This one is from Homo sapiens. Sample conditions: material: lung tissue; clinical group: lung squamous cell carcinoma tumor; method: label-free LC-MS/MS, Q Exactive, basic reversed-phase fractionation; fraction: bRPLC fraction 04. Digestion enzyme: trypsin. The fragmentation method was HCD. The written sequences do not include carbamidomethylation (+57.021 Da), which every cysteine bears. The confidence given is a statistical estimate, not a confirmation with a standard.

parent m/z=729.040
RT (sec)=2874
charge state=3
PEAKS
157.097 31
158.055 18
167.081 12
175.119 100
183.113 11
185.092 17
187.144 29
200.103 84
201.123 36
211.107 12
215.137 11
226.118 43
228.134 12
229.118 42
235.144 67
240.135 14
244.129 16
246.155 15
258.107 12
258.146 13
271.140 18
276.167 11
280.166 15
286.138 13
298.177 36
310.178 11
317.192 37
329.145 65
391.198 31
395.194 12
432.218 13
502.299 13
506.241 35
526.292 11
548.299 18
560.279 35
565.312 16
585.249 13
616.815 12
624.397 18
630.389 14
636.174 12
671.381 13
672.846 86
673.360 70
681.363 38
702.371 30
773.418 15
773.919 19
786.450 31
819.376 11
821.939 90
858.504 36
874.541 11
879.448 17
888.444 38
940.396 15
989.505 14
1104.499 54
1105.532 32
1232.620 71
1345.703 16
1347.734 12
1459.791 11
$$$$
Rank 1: (+43.01)-GVEVDPSLIKDTWHQVYR
Estimated confidence: 99%
PTMs: carbamylation on the N-terminus
Molecular formula: C98H149N27O30
Theoretical neutral mass: 2184.0964 Da
Explained intensity: 41%
Bond coverage: 12 of 17
Protein: Dynamin-like GTPase OPA1, mitochondrial (OPA1, O60313)
Position in protein: 825-842
Protein's organism: Homo sapiens
Precursor neutral mass: 2184.098 Da
Interpreted peaks: [(175.119, "y1"), (565.312, "y4"), (702.371, "y5"), (888.444, "y6"), (989.505, "y7"), (1232.620, "y9"), (616.815, "y9^2"), (1345.703, "y10"), (673.360, "y10^2"), (773.418, "y12^2"), (821.939, "y13^2"), (879.448, "y14^2"), (200.103, "b2"), (329.145, "b3"), (280.166, "internal PSL-18"), (298.177, "internal PSL"), (391.198, "internal QVY"), (773.919, "y12^2 13C")]